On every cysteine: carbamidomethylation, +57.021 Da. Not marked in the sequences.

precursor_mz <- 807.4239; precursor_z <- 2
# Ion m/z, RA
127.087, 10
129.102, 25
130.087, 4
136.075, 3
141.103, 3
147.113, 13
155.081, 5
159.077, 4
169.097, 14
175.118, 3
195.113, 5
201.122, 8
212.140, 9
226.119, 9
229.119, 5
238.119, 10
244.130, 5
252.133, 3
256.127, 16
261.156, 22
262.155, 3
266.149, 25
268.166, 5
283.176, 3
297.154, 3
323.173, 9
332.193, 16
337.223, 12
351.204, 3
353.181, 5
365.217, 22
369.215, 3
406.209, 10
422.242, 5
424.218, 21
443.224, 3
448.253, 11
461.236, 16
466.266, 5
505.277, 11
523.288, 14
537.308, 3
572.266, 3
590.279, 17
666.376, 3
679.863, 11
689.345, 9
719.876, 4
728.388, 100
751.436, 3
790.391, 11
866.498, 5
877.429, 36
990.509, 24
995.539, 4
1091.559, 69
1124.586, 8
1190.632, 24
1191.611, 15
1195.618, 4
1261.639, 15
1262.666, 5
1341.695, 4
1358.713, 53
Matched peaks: 147.11: y1; 261.16: y2; 332.19: y3; 461.24: y4; 590.28: y5; 689.35: y6; 790.39: y7; 877.43: y8; 990.51: y9; 1091.56: y10; 1190.63: y11; 1358.71: y13; 679.86: y13++; 728.39: y14++; 159.08: b2; 256.13: b3; 353.18: b4; 424.22: b5; 523.29: b6; 129.10: y1-H2O; 130.09: y1-NH3; 244.13: y2-NH3; 443.22: y4-H2O; 572.27: y5-H2O; 1341.70: y13-NH3; 719.88: y14-NH3++; 238.12: b3-H2O; 406.21: b5-H2O; 505.28: b6-H2O; 127.09: internal-GP-CO; 141.10: internal-PA-CO; 155.08: internal-GP; 169.10: internal-PA; 195.11: internal-PP; 201.12: internal-VT; 229.12: internal-VE; 252.13: internal-GPP; 266.15: internal-PPA; 268.17: internal-PAV; 323.17: internal-GPPA; 365.22: internal-PPAV; 369.22: internal-PAVT; 466.27: internal-PPAVT
Candidate: TGPPAVTLSTVEEANK (confidence 99%)
Mods: none | Theoretical neutral mass: 1612.8308 Da | Share of listed intensity explained: 84% | Bond coverage: 14 of 15 | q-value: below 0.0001 | Protein match: Protein disulfide-isomerase (DPMN_032325, A0A9D4M3R1) | Residues the ladder does not order: T1-G2

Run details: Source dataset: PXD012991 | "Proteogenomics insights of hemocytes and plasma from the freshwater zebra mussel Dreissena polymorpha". Source organism: Dreissena polymorpha. The proteins were cleaved with trypsin. Data acquired on Q Exactive.